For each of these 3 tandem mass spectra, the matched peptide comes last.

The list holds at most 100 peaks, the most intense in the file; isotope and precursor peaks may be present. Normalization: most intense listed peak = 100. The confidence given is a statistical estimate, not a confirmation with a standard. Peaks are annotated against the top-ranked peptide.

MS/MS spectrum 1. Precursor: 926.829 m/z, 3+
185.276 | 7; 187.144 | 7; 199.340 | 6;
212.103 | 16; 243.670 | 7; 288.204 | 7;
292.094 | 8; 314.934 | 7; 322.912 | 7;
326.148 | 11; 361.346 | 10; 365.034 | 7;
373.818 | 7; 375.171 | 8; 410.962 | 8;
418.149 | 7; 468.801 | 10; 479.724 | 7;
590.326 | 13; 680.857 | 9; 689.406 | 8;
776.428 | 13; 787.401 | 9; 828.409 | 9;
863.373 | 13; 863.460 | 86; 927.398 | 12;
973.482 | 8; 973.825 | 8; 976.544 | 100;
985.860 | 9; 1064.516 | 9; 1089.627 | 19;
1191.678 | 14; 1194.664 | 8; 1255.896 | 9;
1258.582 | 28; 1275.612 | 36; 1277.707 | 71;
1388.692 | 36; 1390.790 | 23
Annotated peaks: 288.20 (y2), 590.33 (y5), 776.43 (y7), 863.46 (y8), 976.54 (y9), 1089.63 (y10), 1277.71 (y12), 1390.79 (y13), 212.10 (b2), 326.15 (b3), 1275.61 (b11), 1388.69 (b12), 1258.58 (b11-NH3)
Possible peptides: {"NPNIDLQHTNQLISTIISSVTNSIR": "near certain"}
Bond coverage: 11 of 24
Organism: Saccharomyces cerevisiae
Measured neutral mass: 2777.465 Da

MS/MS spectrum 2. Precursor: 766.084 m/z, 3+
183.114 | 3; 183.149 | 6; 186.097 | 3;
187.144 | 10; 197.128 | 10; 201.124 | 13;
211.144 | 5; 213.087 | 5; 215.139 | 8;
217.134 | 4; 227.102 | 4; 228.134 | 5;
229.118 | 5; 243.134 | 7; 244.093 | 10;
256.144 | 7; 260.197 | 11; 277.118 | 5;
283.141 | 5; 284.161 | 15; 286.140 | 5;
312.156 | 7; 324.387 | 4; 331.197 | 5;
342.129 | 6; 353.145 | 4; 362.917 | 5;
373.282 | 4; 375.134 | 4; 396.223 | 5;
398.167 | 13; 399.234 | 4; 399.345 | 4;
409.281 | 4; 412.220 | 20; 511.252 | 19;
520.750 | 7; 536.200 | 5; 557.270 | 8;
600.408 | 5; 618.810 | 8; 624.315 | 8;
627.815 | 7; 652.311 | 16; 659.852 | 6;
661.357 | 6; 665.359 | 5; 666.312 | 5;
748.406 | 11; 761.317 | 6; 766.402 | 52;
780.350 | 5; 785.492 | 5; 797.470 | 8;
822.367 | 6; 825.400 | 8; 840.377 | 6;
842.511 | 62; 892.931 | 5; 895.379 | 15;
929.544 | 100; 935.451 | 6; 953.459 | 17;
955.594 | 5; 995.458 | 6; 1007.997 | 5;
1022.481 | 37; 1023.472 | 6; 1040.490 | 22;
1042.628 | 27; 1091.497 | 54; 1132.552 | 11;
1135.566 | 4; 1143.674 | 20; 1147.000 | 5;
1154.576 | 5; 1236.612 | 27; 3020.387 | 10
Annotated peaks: 260.20 (y2), 373.28 (y3), 187.14 (y3++), 600.41 (y5), 785.49 (y7), 842.51 (y8), 929.54 (y9), 1042.63 (y10), 1143.67 (y11), 412.22 (b4), 840.38 (b8), 953.46 (b9), 1040.49 (b10), 822.37 (b8-H2O), 935.45 (b9-H2O), 1022.48 (b10-H2O), 1023.47 (b10-NH3), 1135.57 (b11-H2O), 1236.61 (b12-H2O), 183.11 (internal-SL-H2O), 183.15 (internal-PL-CO), 197.13 (internal-LT-H2O), 201.12 (internal-SL), 211.14 (internal-PL), 215.14 (internal-LT), 227.10 (internal-PE), 228.13 (internal-LN), 342.13 (internal-PED), 666.31 (internal-PLNPED)
Possible peptides: {"SPLNPEDSLSLTLSGGQNLLLK": "very likely", "SLPNPEDSLSLTLSGGQNLLLK": "long shot"}
These differ by one swap of neighbours.
Bond coverage: 12 of 21
Organism: Saccharomyces cerevisiae
Measured neutral mass: 2295.230 Da

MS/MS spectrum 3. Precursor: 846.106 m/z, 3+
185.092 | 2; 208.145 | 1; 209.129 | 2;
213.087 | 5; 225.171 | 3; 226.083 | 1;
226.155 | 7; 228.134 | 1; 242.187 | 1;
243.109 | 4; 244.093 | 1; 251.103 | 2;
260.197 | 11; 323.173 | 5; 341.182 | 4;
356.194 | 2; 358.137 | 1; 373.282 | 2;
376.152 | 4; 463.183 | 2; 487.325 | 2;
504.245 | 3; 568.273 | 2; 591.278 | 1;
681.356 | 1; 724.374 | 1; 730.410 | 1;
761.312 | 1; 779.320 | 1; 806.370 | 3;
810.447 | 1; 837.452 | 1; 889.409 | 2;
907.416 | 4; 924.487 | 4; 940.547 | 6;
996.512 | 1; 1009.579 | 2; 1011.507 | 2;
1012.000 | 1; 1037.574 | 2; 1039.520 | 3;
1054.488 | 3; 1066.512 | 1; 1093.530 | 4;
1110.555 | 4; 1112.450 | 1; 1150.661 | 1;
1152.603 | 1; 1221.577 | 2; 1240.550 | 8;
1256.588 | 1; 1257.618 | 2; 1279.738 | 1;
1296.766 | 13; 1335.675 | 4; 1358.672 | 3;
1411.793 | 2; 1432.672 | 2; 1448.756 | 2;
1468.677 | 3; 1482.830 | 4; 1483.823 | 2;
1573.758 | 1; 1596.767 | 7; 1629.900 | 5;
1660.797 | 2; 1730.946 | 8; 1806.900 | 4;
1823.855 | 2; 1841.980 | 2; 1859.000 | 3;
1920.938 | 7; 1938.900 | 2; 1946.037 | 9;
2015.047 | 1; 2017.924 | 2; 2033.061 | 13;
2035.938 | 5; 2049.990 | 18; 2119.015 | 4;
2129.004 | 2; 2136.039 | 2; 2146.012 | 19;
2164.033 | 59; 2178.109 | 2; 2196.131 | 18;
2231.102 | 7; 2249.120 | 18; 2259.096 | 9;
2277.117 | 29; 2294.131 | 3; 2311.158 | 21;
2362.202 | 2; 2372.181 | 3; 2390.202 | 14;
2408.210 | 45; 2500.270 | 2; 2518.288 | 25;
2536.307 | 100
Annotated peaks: 260.20 (y2), 373.28 (y3), 487.33 (y4), 730.41 (y6), 940.55 (y8), 1296.77 (y11), 1411.79 (y12), 1482.83 (y13), 1629.90 (y14), 1730.95 (y15), 1859.00 (y16), 1946.04 (y17), 2033.06 (y18), 2196.13 (y19), 2311.16 (y20), 2408.21 (y21), 226.16 (b2), 341.18 (b3), 504.25 (b4), 591.28 (b5), 806.37 (b7), 907.42 (b8), 1054.49 (b9), 1240.55 (b11), 1596.77 (b14), 1806.90 (b16), 1920.94 (b17), 2049.99 (b18), 2164.03 (b19), 2277.12 (b20), 2390.20 (b21), 242.19 (y2-H2O), 1279.74 (y11-NH3), 1841.98 (y16-NH3), 2015.05 (y18-H2O), 2178.11 (y19-H2O), 2294.13 (y20-NH3), 208.15 (b2-H2O), 209.13 (b2-NH3), 323.17 (b3-H2O), 889.41 (b8-H2O), 2146.01 (b19-H2O), 2259.10 (b20-H2O), 2372.18 (b21-H2O), 2136.04 (a19), 2249.12 (a20), 2362.20 (a21), 2536.31 (precursor), 185.09 (internal-PD-CO), 213.09 (internal-PD), 226.08 (internal-NE-H2O), 228.13 (internal-IN), 244.09 (internal-NE), 251.10 (internal-YS), 358.14 (internal-NEN), 376.15 (internal-PDY), 463.18 (internal-PDYS), 568.27 (internal-PINEN), 681.36 (internal-PINENI), 1483.82 (y13 isotope)
Possible peptides: {"KPDYSSQTFADSLRPINENIIK": "near certain"}
Bond coverage: 18 of 21
Organism: Saccharomyces cerevisiae
Measured neutral mass: 2535.296 Da

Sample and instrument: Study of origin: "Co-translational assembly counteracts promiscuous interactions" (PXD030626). The sample was sourced from Saccharomyces cerevisiae. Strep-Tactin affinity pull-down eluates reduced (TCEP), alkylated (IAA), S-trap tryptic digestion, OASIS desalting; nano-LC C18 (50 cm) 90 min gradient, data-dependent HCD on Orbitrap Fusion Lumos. The enzyme used for digestion was trypsin. The peptides were measured on Orbitrap Fusion Lumos. Fragment peaks have been charge-reduced to 1+ wherever their charge could be determined.